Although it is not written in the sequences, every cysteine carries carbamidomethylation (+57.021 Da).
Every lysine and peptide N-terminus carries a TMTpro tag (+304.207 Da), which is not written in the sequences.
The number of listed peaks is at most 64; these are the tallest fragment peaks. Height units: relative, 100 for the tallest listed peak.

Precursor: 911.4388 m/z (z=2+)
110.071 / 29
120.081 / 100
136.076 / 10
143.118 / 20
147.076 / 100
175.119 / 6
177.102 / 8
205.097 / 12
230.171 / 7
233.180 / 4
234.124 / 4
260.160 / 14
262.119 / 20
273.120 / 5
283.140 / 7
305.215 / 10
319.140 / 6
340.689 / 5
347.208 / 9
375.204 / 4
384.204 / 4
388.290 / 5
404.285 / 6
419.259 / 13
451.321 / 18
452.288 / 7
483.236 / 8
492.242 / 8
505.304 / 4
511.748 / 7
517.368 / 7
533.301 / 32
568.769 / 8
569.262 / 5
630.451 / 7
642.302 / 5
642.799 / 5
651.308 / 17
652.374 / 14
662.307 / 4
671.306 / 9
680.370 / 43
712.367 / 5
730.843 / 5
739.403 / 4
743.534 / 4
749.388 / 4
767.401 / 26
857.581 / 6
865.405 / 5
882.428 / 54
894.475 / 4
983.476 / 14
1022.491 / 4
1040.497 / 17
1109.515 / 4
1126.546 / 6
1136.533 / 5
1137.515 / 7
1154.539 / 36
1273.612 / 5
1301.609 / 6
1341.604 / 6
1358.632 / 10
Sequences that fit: {"NNFSDTGNFGFGIQ": "99%"}
Modified residues: only the fixed ones; Calculated monoisotopic mass: 1820.8654 Da; Explained intensity: 72%; Bond coverage: 12 of 13; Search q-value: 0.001; Protein: Large ribosomal subunit protein uL5 (RPL11, P62913); Location: 97-110; Specificity: one end was not made by the enzyme; Residues whose order the peaks leave open: F11-G12
Explained peaks: imm. F 120.08; y1 147.08; b5 882.43; b3 680.37; b8 1154.54; b2 533.30; b4 767.40; internal NF 262.12; y6-NH3 651.31; b7 1040.50; b6 983.48; a3 652.37; y2 260.16; b1 419.26; internal FG 205.10; b10 1358.63; whole tag 305.22; internal FG-CO 177.10; b8-NH3 1137.52; b10-NH3 1341.60; a8 1126.55; internal GNF 319.14; b9 1301.61; internal TGN 273.12; b5-NH3 865.41; b8-H2O 1136.53; a9 1273.61; b4-H2O 749.39; internal GFGI 375.20; b7-H2O 1022.49; a2 505.30; internal NF-CO 234.12; a4 739.40

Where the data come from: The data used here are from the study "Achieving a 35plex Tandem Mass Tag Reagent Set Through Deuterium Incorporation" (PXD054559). Source organism: Homo sapiens. Sample conditions: material: cells. The peptides result from digestion with trypsin. Acquired with HCD fragmentation.